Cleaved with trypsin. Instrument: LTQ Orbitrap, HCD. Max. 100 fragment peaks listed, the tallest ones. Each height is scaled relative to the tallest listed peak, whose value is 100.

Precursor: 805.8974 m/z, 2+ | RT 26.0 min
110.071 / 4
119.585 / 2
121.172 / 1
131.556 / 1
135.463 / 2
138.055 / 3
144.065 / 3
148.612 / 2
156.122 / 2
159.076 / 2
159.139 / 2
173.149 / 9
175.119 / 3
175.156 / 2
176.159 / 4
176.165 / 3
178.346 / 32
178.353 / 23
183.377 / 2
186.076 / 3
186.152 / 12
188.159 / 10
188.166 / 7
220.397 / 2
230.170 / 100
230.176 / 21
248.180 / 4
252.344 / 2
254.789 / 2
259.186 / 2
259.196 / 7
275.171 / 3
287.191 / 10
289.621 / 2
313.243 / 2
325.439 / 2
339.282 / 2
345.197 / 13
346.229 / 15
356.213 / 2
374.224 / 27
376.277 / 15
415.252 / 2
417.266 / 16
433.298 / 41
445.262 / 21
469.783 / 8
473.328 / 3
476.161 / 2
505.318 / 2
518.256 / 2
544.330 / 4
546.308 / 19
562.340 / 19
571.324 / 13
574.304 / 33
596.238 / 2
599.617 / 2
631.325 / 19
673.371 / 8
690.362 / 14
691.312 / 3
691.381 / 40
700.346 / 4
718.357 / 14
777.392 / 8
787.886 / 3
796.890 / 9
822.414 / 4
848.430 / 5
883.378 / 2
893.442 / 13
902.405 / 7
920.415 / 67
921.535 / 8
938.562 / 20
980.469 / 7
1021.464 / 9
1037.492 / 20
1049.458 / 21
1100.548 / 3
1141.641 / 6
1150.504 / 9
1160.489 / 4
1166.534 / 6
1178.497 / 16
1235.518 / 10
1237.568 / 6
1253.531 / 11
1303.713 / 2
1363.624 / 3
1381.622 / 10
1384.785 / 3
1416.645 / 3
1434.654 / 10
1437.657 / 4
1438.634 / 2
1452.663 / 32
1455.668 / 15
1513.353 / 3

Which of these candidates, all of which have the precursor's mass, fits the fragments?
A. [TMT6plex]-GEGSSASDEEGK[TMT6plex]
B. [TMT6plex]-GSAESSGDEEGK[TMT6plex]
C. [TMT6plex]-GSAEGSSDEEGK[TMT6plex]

Candidate C.

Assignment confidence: high
Fragment ions:
intact tag 230.170
b8 920.415
y2 433.298
y4 691.381
b4 574.304
b2 374.224
b3 445.262
b9 1049.458
y8 1037.492
b5 631.325
a4 546.308
y3 562.340
b10 1178.497
a3 417.266
y1 376.277
a2 346.229
a6 690.362
b6 718.357
y6 893.442
b1 287.191
b11 1235.518
a10 1150.504
a9 1021.464
parent-H2O(2+) 796.890
y4-H2O 673.371
b8-H2O 902.405
y7 980.469
a1 259.196
y10 1237.568
y9 1166.534
b6-H2O 700.346
b10-H2O 1160.489
y3-H2O 544.330
b2-H2O 356.213
internal SA 159.076